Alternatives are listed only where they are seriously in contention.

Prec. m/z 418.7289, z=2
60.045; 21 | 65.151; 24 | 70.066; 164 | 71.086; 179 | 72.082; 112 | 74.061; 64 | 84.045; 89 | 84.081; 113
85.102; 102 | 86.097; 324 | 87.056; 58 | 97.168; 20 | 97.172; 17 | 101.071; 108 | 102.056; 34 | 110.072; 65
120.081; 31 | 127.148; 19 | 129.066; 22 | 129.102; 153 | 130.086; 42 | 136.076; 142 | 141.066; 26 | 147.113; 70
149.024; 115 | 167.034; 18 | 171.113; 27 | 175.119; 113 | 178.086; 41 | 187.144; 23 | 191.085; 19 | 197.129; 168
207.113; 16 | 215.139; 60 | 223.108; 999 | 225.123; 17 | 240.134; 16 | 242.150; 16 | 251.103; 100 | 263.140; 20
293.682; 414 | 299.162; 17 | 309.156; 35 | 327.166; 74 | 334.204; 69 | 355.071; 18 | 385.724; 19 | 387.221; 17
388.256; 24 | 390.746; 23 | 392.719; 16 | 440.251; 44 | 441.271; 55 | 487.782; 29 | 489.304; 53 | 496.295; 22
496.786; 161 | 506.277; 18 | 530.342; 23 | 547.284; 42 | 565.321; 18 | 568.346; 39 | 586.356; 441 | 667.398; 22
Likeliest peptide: SYPTQLK (confidence 95%)
Intensity explained: 65%
Bonds covered: 4 of 6
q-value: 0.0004
Organism: Drosophila melanogaster
Neutral mass: 835.443 Da
Fragment assignments: 60.045: a1, 70.066: immonium P, 74.061: immonium T, 84.045: immonium Q-NH3, 84.081: immonium K-NH3, 86.097: immonium L/I, 101.071: immonium Q, 129.102: y1-H2O, 130.086: y1-NH3, 136.076: immonium Y, 147.113: y1, 223.108: a2, 242.150: internal QL, 251.103: b2, 293.682: y5²⁺, 309.156: internal PTQ-H2O, 327.166: internal PTQ, 388.256: y3, 440.251: internal PTQL, 489.304: y4, 568.346: y5-H2O, 586.356: y5

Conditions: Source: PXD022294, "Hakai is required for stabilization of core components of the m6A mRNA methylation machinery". The sample material stems from Drosophila melanogaster. S2R+ cells depleted by dsRNA over 6 days, MG132 for 6 h before RIPA lysis; SILAC heavy/light lysates mixed 1:1, in-gel trypsin digestion, C18 StageTips; LC-MS/MS on Q Exactive Plus, MaxQuant quantification. The sample: strain: S2R+; material: cells; genotype: control knockdown (lacZ dsRNA). Protease used: trypsin. The peptide ions were fragmented by HCD; the mass spectrometer was Q Exactive Plus.